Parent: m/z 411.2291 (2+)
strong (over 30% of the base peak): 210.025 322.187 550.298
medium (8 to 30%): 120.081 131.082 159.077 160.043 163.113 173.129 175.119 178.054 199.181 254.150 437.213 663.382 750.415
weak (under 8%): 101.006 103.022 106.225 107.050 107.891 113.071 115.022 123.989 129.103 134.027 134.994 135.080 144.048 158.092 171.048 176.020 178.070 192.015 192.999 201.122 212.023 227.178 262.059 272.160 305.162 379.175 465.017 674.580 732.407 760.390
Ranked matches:
* ASLLDFR, near certain
Mods: none; Precursor mass error: -0.8 ppm; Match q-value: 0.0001; Precursor neutral mass: 820.444 Da
Peak labels:
mz,ion
120.081,F immonium
131.082,a2
158.092,y1-NH3
159.077,b2
173.129,int SL-CO
175.119,y1
199.181,int LL-CO
201.122,int SL
227.178,int LL
254.150,b3-H2O
272.160,b3
305.162,y2-NH3
322.187,y2
437.213,y3
550.298,y4
663.382,y5
732.407,y6-H2O
750.415,y6

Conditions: Proteins were proteolysed with trypsin. The spectra come from Q Exactive, and fragmentation was by HCD.